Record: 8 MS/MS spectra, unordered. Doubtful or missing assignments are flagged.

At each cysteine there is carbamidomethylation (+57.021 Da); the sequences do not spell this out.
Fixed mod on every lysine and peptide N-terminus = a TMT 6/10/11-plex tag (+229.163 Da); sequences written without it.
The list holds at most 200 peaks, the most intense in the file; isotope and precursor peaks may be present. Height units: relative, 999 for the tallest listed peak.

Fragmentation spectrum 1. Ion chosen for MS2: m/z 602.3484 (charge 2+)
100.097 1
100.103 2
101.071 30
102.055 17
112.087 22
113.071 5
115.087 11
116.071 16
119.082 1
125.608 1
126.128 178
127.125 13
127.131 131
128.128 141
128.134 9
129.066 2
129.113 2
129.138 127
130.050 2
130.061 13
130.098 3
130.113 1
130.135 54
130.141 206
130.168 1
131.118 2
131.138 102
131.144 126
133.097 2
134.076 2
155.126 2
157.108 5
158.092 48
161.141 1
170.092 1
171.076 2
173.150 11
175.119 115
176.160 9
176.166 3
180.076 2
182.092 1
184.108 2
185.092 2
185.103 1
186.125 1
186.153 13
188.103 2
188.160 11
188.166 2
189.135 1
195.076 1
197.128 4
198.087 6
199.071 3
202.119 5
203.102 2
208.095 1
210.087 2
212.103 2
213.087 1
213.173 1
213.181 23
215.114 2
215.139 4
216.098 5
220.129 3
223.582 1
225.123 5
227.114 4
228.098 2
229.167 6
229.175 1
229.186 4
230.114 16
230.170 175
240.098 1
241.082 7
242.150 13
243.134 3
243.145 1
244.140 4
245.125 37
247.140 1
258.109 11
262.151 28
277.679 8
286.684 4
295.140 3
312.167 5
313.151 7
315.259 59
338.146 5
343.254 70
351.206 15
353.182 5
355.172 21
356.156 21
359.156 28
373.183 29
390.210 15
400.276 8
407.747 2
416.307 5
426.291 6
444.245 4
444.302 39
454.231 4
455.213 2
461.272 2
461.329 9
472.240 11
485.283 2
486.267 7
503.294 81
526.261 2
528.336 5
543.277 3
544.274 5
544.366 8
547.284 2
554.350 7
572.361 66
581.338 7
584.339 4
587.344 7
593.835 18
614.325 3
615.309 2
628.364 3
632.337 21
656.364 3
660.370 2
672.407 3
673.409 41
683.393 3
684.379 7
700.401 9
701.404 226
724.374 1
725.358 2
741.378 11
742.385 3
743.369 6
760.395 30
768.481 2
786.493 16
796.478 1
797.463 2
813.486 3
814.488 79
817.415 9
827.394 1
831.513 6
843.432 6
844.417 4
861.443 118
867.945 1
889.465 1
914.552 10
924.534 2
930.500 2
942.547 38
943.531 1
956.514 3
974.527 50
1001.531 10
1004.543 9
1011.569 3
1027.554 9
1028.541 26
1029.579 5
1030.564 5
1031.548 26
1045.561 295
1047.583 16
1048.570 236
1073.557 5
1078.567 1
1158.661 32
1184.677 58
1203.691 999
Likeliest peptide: LTQEIQSR, 99%
Modifications: only the fixed ones; Monoisotopic mass: 1202.6822 Da; Backbone bonds with an ion: 7 of 7; Species: Homo sapiens
Peak assignments: 1203.69: p, 701.40: b4, 130.14: reporter, 126.13: reporter, 230.17: whole tag, 128.13: reporter, 127.13: reporter, 129.14: reporter, 131.14: reporter, 861.44: y7, 175.12: y1, 131.14: reporter, 503.29: y4, 814.49: b5, 343.25: b1, 572.36: b3, 315.26: a1, 130.14: reporter, 158.09: y1-17, 673.41: a4, 444.30: b2, 942.55: b6, 245.13: y2-17, 760.40: y6, 101.07: imm Q, 373.18: y3-17, 262.15: y2, 359.16: internal TQE, 112.09: imm R-17, 632.34: y5, 593.84: p-17^2+, 102.06: imm E, 786.49: a5, 390.21: y3, 127.13: reporter, 472.24: internal TQEI, 914.55: a6, 128.13: reporter, 544.37: a3, 554.35: b3-18, 486.27: y4-17, 684.38: b4-17, 843.43: y7-18, 426.29: b2-18, 743.37: y6-17, 157.11: y1-18, 1029.58: b7, 416.31: a2, 844.42: y7-17, 244.14: y2-18, 683.39: b4-18, 1011.57: b7-18, 614.33: y5-18, 615.31: y5-17, 485.28: y4-18, 129.11: imm R, 797.46: b5-17, 924.53: b6-18, 796.48: b5-18, 243.15: y4-18^2+

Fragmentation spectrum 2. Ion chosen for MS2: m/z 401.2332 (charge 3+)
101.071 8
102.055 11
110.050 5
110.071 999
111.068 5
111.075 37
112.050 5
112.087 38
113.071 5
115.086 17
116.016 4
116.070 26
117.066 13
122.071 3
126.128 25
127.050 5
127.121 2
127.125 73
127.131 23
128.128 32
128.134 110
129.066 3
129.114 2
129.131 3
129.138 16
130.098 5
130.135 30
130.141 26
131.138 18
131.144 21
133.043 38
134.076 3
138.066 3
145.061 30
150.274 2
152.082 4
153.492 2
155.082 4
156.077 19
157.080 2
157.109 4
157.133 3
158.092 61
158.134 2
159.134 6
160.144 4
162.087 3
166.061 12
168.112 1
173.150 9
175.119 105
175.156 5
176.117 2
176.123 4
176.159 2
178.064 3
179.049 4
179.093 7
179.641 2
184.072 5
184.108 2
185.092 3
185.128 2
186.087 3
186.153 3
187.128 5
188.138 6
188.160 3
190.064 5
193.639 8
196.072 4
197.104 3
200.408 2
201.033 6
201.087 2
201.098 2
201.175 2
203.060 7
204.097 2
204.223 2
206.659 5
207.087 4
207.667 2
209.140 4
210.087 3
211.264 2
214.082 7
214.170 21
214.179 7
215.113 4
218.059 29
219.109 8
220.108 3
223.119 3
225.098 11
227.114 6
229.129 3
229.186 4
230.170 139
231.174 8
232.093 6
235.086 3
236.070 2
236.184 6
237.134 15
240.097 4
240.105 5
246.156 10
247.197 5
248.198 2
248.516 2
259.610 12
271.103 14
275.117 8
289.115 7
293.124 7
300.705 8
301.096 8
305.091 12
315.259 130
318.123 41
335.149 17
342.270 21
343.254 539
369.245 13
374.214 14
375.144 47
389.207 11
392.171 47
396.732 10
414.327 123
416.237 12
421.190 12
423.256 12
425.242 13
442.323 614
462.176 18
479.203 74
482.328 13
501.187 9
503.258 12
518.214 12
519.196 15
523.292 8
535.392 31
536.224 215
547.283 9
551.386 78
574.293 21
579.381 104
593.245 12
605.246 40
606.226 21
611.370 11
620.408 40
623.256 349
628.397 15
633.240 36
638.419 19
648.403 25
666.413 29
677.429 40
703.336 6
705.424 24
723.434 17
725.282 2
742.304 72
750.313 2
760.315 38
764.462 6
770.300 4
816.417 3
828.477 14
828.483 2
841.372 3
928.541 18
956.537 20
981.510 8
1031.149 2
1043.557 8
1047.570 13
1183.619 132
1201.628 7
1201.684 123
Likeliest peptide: RLEAEQAR, 90%
Modifications: only the fixed ones; Monoisotopic mass: 1200.6778 Da; Backbone bonds with an ion: 7 of 7; Species: Homo sapiens
Peak assignments: 230.17: whole tag, 1201.68: p, 128.13: reporter, 175.12: y1, 127.13: reporter, 158.09: y1-17, 112.09: imm R-17, 128.13: reporter, 130.14: reporter, 130.14: reporter, 126.13: reporter, 127.13: reporter, 574.29: y5, 131.14: reporter, 956.54: b6, 928.54: a6, 131.14: reporter, 129.14: reporter, 628.40: b3, 374.21: y3, 828.48: b5, 482.33: b2-17, 503.26: y4, 611.37: b3-17, 102.06: imm E, 246.16: y2, 101.07: imm Q, 193.64: b1^2+, 231.17: whole tag 13C, 703.34: y6, 157.11: y1-18, 176.12: y1 13C, 816.42: y7, 229.13: y2-17, 129.13: reporter, 127.12: reporter, 129.11: imm R

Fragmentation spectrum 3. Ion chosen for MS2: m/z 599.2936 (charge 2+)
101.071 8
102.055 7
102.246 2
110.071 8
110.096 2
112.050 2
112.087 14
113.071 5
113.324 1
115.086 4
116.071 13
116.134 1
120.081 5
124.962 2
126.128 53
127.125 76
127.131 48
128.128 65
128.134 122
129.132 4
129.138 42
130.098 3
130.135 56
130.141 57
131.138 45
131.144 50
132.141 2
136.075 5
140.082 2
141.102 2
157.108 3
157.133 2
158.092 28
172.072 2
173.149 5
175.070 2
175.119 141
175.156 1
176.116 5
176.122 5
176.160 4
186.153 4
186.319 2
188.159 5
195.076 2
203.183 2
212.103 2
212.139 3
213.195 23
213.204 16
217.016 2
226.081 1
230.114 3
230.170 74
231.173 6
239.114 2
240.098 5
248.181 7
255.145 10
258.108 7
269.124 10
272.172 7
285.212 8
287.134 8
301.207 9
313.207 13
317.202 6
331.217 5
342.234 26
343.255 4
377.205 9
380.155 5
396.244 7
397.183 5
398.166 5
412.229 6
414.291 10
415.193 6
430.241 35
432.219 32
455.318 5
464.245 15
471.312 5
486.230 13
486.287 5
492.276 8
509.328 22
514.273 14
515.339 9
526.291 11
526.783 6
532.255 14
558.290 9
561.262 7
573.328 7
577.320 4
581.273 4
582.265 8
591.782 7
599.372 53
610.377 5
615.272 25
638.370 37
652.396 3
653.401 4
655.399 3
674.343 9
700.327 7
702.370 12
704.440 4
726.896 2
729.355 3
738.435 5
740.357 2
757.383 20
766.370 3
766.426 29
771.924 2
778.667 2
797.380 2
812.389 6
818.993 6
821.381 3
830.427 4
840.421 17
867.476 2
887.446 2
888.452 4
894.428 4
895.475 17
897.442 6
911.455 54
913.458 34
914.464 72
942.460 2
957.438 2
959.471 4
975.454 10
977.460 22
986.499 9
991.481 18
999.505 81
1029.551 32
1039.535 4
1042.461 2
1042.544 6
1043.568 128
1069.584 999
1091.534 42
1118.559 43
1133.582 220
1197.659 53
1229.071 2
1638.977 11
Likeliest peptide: M[Oxidation]M[Oxidation]LEQER, 90%
Modifications: oxidation on M1 and oxidation on M2; Monoisotopic mass: 1196.5732 Da; Backbone bonds with an ion: 6 of 6; Species: Homo sapiens
Peak assignments: 175.12: y1, 128.13: reporter, 127.13: reporter, 230.17: whole tag, 128.13: reporter, 130.14: reporter, 130.14: reporter, 126.13: reporter, 131.14: reporter, 127.13: reporter, 131.14: reporter, 129.14: reporter, 432.22: y3, 158.09: y1-17, 757.38: y6-64, 112.09: imm R-17, 702.37: b4-64, 674.34: y5, 377.21: b1, 287.13: y2-17, 101.07: imm Q, 573.33: b3-64, 102.06: imm E, 561.26: y4, 415.19: y3-17, 231.17: whole tag 13C, 176.12: y1 13C, 129.13: reporter, 959.47: b6-64, 830.43: b5-64, 894.43: b5, 766.37: b4, 821.38: y6, 157.11: y1-18, 132.14: reporter 13C

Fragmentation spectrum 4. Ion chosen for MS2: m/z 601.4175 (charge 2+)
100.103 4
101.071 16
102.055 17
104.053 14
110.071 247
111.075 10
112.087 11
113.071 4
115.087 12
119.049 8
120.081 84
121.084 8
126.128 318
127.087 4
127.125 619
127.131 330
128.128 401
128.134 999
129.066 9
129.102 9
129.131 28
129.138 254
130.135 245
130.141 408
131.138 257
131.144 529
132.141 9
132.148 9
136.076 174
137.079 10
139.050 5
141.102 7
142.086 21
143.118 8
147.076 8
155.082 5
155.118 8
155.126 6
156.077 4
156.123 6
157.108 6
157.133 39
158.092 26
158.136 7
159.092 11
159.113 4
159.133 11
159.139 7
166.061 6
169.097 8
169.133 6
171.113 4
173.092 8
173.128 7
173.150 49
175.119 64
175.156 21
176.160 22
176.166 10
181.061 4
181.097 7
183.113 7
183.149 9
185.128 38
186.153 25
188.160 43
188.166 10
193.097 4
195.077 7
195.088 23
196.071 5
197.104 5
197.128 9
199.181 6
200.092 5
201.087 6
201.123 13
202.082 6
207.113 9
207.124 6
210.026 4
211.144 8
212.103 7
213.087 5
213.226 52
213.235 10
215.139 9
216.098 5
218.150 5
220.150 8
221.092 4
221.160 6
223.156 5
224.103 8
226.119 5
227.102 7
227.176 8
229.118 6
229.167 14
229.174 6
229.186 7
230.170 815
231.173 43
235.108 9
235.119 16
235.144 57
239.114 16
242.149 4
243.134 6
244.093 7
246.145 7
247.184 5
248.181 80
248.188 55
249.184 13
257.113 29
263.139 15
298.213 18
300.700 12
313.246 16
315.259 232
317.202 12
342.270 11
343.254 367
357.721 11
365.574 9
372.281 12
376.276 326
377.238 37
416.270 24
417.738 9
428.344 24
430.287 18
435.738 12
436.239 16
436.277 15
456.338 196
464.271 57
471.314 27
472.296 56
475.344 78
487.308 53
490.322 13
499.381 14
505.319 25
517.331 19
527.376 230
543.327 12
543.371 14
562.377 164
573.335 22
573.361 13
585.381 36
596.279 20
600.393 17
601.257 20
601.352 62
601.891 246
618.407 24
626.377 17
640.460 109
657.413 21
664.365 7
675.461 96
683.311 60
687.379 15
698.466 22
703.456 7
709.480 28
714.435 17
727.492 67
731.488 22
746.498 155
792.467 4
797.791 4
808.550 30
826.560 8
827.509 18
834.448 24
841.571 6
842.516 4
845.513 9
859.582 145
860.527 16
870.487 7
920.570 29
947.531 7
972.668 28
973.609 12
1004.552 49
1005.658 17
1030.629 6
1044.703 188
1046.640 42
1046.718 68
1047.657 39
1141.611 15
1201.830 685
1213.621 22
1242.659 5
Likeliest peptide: IIALSVK, 98%
Modifications: only the fixed ones; Monoisotopic mass: 1200.8211 Da; Backbone bonds with an ion: 6 of 6; Species: Homo sapiens
Peak assignments: 128.13: reporter, 230.17: whole tag, 1201.83: p, 127.13: reporter, 131.14: reporter, 130.14: reporter, 128.13: reporter, 343.25: b1, 127.13: reporter, 376.28: y1, 126.13: reporter, 131.14: reporter, 129.14: reporter, 130.14: reporter, 315.26: a1, 527.38: b3, 456.34: b2, 562.38: y3, 746.50: y5, 859.58: y6, 640.46: b4, 675.46: y4, 475.34: y2, 727.49: b5, 231.17: whole tag 13C, 808.55: b6-18, 709.48: b5-18, 129.13: reporter, 428.34: a2, 298.21: internal IAL, 499.38: a3, 132.15: reporter 13C, 132.14: reporter 13C, 826.56: b6, 841.57: y6-18

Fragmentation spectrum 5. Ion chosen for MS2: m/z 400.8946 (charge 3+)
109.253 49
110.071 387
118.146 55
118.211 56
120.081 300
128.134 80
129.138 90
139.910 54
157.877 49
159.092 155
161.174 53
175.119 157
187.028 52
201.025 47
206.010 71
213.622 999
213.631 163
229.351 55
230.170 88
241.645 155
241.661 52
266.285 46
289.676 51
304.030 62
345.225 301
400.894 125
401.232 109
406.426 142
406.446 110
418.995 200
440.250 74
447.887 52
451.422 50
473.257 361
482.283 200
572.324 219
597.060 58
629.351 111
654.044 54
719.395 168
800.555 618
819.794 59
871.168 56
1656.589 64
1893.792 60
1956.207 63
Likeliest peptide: AGDVFHVAR, 98%
Modifications: only the fixed ones; Monoisotopic mass: 1199.6614 Da; Backbone bonds with an ion: 5 of 8; Species: Homo sapiens
Peak assignments: 110.07: imm H, 473.26: b3, 345.23: y3, 120.08: imm F, 572.32: b4, 482.28: y4, 719.40: b5, 175.12: y1, 241.65: y4^2+, 400.89: p^3+, 629.35: y5, 401.23: p^3+ 13C, 129.14: reporter, 230.17: whole tag, 128.13: reporter

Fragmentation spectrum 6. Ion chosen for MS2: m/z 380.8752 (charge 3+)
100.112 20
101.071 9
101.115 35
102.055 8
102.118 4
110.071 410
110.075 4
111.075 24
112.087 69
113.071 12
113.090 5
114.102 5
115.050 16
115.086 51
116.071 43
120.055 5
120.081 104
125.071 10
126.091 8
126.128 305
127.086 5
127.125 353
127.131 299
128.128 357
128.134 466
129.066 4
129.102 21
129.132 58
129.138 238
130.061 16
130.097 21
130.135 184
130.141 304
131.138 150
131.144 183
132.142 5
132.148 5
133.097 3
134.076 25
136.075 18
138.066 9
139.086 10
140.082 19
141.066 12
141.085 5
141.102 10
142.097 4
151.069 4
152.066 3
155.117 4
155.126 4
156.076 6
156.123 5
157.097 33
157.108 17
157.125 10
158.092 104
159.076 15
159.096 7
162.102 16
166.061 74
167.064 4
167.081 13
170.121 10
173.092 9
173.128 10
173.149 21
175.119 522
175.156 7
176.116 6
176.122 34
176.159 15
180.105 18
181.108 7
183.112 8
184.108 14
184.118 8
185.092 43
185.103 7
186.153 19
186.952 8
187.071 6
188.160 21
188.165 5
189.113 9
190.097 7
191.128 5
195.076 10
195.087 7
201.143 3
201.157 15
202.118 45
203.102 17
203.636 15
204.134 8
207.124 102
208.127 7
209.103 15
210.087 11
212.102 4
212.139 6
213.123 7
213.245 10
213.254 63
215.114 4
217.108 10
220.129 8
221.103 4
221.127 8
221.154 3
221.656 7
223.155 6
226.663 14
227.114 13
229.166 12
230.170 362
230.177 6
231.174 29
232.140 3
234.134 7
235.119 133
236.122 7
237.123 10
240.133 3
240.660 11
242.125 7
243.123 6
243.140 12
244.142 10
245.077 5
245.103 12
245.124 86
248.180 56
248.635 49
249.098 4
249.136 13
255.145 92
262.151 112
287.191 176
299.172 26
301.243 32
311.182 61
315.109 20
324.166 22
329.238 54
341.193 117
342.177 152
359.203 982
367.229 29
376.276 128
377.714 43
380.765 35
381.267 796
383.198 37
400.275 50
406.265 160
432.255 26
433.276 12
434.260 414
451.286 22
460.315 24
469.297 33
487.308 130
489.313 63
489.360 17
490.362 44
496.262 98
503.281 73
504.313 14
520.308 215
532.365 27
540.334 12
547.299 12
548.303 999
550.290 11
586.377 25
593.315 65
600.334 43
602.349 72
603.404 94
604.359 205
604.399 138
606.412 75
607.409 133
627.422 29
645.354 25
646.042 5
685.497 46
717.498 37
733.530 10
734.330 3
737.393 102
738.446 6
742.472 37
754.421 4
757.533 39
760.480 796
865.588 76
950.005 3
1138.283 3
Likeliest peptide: GFNPHPSR, 99%
Modifications: only the fixed ones; Monoisotopic mass: 1139.6039 Da; Backbone bonds with an ion: 7 of 7; Species: Homo sapiens
Peak assignments: 548.30: b3, 359.20: y3, 175.12: y1, 128.13: reporter, 434.26: b2, 110.07: imm H, 230.17: whole tag, 128.13: reporter, 127.13: reporter, 126.13: reporter, 130.14: reporter, 127.13: reporter, 129.14: reporter, 520.31: a3, 130.14: reporter, 131.14: reporter, 287.19: b1, 406.27: a2, 342.18: y3-17, 131.14: reporter, 235.12: internal PH, 341.19: y3-18, 262.15: y2, 158.09: y1-17, 120.08: imm F, 207.12: internal PH-28, 496.26: y4, 245.12: y2-17, 112.09: imm R-17, 593.32: y5, 129.13: reporter, 248.64: y4^2+, 185.09: internal PS, 383.20: b5-17^2+, 176.12: y1 13C, 157.10: internal PS-28, 231.17: whole tag 13C, 645.35: b4, 111.08: imm H 13C, 180.11: y3^2+, 157.11: y1-18, 184.11: internal NP-28, 249.14: y4^2+ 13C, 167.08: internal PS-18, 244.14: y2-18, 159.10: y1-17 13C, 236.12: internal PH 13C, 208.13: internal PH-28 13C, 132.15: reporter 13C, 132.14: reporter 13C, 113.09: imm R-17 13C, 212.10: internal NP

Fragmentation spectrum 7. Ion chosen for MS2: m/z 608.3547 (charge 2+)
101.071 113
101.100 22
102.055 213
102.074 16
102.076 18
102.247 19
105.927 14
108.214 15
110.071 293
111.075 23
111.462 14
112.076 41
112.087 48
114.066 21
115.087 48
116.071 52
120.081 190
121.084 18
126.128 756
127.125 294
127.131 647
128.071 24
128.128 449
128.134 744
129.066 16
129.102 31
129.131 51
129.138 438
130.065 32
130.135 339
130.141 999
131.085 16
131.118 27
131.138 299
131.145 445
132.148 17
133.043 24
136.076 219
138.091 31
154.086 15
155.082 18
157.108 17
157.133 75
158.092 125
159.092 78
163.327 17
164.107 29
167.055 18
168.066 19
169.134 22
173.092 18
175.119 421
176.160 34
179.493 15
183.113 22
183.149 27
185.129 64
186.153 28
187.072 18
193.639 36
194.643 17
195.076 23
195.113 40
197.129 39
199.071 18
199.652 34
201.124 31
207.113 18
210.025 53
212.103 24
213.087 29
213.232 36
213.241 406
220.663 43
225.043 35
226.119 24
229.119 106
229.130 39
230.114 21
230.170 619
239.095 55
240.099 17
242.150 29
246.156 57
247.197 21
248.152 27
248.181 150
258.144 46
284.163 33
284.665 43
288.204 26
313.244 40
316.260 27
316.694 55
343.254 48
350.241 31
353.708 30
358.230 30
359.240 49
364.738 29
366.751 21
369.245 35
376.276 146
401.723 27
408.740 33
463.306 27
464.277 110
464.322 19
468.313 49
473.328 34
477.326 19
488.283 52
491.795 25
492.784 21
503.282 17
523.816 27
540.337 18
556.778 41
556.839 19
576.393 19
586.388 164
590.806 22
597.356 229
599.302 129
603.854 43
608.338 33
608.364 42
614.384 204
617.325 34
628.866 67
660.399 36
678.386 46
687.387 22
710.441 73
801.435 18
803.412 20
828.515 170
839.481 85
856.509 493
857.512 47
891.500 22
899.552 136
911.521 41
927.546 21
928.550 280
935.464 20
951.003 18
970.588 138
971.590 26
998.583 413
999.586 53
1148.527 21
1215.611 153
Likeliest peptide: no confident match

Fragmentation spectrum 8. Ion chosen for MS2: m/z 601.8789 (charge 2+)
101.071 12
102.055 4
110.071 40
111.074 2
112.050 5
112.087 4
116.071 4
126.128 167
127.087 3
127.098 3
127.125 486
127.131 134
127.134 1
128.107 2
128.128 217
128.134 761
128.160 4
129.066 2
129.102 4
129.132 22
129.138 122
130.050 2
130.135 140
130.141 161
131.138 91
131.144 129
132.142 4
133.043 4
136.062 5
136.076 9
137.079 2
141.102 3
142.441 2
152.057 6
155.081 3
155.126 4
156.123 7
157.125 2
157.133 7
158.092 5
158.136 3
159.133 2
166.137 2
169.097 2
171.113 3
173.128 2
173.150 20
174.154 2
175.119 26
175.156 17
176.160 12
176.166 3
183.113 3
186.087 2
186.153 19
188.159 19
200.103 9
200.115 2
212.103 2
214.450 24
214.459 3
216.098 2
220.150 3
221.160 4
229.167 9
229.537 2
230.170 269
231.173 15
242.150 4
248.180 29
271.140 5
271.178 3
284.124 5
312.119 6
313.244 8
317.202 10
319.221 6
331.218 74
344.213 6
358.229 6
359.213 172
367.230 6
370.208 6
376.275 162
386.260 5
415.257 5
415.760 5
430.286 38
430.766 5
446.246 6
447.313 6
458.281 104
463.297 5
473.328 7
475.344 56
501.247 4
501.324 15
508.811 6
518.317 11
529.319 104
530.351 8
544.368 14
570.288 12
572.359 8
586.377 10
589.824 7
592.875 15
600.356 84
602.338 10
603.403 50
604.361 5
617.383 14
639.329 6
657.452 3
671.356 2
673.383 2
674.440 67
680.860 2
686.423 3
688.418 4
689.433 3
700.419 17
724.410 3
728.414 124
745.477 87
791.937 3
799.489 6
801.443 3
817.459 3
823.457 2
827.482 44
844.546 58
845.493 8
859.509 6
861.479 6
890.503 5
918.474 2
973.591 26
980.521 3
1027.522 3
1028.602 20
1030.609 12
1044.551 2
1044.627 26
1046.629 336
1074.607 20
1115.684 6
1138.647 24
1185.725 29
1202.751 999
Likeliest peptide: EVAAQVK, 65%; alternatively other, 35%
Peak assignments: 1202.75: p, 128.13: reporter, 127.13: reporter, 230.17: whole tag, 128.13: reporter, 359.21: b1, 126.13: reporter, 376.28: y1, 130.14: reporter, 130.14: reporter, 127.13: reporter, 131.14: reporter, 728.41: b5, 129.14: reporter, 458.28: b2, 529.32: b3, 131.14: reporter, 745.48: y5, 331.22: a1, 674.44: y4, 844.55: y6, 475.34: y2, 827.48: b6, 430.29: a2, 129.13: reporter, 700.42: a5, 592.88: p-18^2+, 231.17: whole tag 13C, 501.32: a3, 101.07: imm Q, 586.38: y3-17, 799.49: a6, 370.21: internal VAAQ, 271.14: internal AAQ, 132.14: reporter 13C, 102.06: imm E, 242.15: internal VAA, 127.13: reporter

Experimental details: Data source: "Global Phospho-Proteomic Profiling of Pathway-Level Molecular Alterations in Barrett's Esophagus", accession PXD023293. The sample derives from Homo sapiens. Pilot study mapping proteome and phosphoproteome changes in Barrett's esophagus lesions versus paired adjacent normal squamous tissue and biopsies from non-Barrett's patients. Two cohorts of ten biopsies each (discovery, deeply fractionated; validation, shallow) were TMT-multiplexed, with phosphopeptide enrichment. Peptides were generated by digestion with trypsin. Spectrometer: Q Exactive HF-X. Multiply charged fragments may be listed at their singly charged m/z, since the data were charge-deconvoluted.